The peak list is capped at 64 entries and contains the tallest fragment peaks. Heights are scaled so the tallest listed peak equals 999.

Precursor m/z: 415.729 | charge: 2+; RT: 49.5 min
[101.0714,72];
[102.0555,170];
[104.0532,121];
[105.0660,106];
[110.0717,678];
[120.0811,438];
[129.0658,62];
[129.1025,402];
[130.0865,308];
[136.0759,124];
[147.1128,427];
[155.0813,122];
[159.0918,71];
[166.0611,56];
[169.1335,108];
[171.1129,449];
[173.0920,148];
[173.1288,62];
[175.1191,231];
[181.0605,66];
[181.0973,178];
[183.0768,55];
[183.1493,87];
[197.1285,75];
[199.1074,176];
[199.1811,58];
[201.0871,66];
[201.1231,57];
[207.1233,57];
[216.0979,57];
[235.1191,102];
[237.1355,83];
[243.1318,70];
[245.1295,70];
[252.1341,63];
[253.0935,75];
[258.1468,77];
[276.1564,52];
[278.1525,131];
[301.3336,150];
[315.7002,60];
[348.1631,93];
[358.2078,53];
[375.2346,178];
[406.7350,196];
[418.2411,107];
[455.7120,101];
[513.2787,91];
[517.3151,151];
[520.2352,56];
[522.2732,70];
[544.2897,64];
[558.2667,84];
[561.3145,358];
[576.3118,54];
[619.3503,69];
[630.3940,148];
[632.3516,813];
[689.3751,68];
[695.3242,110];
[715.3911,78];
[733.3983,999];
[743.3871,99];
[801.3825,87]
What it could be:
1) PTAWSLR (near certain, 99%)
Modifications: none | Elemental formula: C38H59N11O10 | Matched intensity: 37% | Bond coverage: 5 of 6 | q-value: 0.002 | Protein's organism: Mus musculus | Observed mass: 829.443 Da
Peak assignments: 159.0918 = immonium W, 171.1129 = a2, 175.1191 = y1, 181.0973 = b2-18, 199.1074 = b2, 252.1341 = b3-18, 358.2078 = y3-17, 375.2346 = y3, 544.2897 = y4-17, 561.3145 = y4, 632.3516 = y5, 715.3911 = y6-18, 733.3983 = y6

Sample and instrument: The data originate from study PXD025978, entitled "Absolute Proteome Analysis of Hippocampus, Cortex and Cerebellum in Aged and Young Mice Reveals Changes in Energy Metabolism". Species sampled: Mus musculus. Recorded for this sample: strain: C57BL/10J; extract: SDS lysate, MED FASP LysC and trypsin digest. Protein digestion was performed with trypsin. Instrument: Q Exactive HF; fragmentation: HCD.